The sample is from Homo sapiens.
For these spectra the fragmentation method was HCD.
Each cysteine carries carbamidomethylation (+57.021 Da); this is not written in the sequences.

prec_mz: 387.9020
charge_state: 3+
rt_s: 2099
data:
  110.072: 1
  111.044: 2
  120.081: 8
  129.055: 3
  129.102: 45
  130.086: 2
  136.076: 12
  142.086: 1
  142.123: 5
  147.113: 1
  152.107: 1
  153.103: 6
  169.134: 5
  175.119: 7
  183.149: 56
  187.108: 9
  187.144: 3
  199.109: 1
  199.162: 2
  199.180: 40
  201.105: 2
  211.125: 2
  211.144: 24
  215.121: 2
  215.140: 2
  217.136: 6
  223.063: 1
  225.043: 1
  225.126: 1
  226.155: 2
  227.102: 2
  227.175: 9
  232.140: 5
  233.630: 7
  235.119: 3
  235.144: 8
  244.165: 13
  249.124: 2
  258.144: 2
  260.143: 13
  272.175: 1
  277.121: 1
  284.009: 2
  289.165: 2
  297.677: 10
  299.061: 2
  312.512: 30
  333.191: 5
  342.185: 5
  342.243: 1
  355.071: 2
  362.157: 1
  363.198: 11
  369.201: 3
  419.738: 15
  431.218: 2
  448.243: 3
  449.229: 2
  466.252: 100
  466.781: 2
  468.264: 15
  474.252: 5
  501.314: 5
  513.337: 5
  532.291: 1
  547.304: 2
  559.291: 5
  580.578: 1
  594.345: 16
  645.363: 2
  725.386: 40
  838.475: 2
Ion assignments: imm(H) = 110.07 | y(1) = 175.12 | internal-LP-CO = 183.15 | a(2) = 199.18 | internal-LP = 211.14 | internal-KP = 226.16 | b(2) = 227.18 | y(2) = 232.14 | y(4)^2+ = 233.63 | internal-PH = 235.12 | internal-MK = 260.14 | y(5)-NH3^2+ = 289.17 | y(5)^2+ = 297.68 | y(8)^3+ = 312.51 | internal-PIM = 342.19 | y(6)^2+ = 363.20 | y(3) = 369.20 | y(7)^2+ = 419.74 | y(4)-H2O = 448.24 | y(4)-NH3 = 449.23 | y(4) = 466.25 | y(8)^2+ = 468.26 | y(5) = 594.35 | y(6) = 725.39 | y(7) = 838.48
Hits:
1) LLPIMKPHGR, probability 99%
Modified residues: none
Elemental formula: C53H92N16O11S
Precursor error: -0.9 ppm
Bonds covered: 8 of 9
Source protein: Carbonyl reductase [NADPH] 3 (CBR3, O75828)
Protein's organism: Homo sapiens
Measured neutral mass: 1160.684 Da
Stretches of unproven order: none